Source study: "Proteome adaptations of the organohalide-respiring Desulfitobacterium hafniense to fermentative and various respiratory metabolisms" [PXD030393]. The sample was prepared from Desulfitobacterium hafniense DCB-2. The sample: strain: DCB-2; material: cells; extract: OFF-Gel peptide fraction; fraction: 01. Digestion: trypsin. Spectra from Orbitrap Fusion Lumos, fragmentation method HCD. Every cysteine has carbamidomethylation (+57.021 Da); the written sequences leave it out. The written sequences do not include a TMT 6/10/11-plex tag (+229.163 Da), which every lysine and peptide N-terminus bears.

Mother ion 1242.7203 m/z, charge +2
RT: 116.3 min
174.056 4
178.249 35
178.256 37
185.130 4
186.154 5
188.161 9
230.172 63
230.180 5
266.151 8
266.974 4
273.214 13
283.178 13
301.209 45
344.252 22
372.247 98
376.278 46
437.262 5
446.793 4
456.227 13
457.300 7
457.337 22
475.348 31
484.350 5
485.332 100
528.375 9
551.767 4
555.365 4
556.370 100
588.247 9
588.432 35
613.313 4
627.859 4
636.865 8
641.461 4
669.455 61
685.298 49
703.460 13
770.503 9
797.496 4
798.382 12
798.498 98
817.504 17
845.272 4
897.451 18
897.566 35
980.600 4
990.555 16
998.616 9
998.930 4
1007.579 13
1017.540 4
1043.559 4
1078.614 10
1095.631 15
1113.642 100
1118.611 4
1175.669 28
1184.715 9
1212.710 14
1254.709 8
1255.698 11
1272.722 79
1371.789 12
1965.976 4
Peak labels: 376.28: y1 | 475.35: y2 | 588.43: y3 | 703.46: y4 | 817.50: y5 | 1007.58: y6 | 1078.61: y7 | 1175.67: y8 | 1272.72: y9 | 636.87: y9 2+ | 1371.79: y10 | 301.21: b1 | 372.25: b2 | 485.33: b3 | 556.37: b4 | 669.46: b5 | 798.50: b6 | 897.57: b7 | 998.62: b8 | 1113.64: b9 | 1212.71: b10 | 990.56: y6-NH3 | 1254.71: y9-H2O | 1255.70: y9-NH3 | 627.86: y9-H2O 2+ | 980.60: b8-H2O | 1095.63: b9-H2O | 273.21: a1 | 344.25: a2 | 457.34: a3 | 528.38: a4 | 641.46: a5 | 770.50: a6 | 1184.72: a10 | 185.13: int. AI | 266.15: int. PPA | 456.23: int. PPAW(+3.99) | 588.25: int. PAW(+3.99)ND | 685.30: int. PPAW(+3.99)ND | 230.17: intact tag
Hits:
1. AAIALEVTDVPPAW(+3.99)NDIVK | 90%
Elemental formula: C108[13C]8H188N24[15N]2O33
Precursor error: +8.8 ppm
Intensity explained: 86%
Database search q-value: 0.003
Protein: CO dehydrogenase/acetyl-CoA synthase delta subunit, TIM barrel (Dhaf_2793, B8FX98)
Protein positions: 54-72
Species: Desulfitobacterium hafniense
Stretches of unproven order: none